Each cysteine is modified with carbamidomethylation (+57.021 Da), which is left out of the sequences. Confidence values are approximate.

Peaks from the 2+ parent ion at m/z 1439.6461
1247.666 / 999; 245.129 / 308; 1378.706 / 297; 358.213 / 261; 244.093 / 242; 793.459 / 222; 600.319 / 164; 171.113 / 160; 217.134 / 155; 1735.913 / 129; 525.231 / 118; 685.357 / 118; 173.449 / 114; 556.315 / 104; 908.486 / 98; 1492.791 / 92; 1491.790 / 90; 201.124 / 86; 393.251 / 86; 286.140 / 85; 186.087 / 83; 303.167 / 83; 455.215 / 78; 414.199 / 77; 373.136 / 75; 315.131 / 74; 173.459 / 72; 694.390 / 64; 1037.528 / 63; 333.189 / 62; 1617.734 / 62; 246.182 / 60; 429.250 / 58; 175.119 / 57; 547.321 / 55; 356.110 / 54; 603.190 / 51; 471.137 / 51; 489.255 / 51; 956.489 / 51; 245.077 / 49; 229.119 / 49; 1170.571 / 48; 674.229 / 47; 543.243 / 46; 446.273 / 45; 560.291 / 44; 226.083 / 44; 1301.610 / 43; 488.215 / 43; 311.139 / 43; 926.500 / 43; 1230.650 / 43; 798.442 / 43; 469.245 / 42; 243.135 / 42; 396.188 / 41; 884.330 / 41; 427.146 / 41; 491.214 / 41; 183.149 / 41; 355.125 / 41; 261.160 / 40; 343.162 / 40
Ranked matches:
* EVANEEDDFLVANMMEDQIEYFVK 0.99
Modifications: none
Theoretical neutral mass: 2877.2725 Da
Share of listed intensity explained: 19%
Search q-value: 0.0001
Order not shown by the fragments: E1-V2, A3-N4, E6-V11, A12-M14, E16-D17, V23-K24
Interpreted peaks: 525.231 -> b5-H2O, 685.357 -> y5, 556.315 -> y4, 908.486 -> y7-H2O, 201.124 -> a2, 393.251 -> y3, 414.199 -> b4, 1617.734 -> y13, 246.182 -> y2, 229.119 -> b2, 1170.571 -> y9, 543.243 -> b5, 1301.610 -> y10, 926.500 -> y7, 798.442 -> y6, 396.188 -> b4-H2O, 884.330 -> b8-H2O

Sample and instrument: The specimen is from Fusobacterium nucleatum subsp. nucleatum ATCC 23726. The sample: strain: ATCC 23726; material: cells; genome: NZ_CP028109.1. The proteins were cleaved with trypsin. The mass spectrometer used was Orbitrap Fusion, with HCD as the fragmentation method.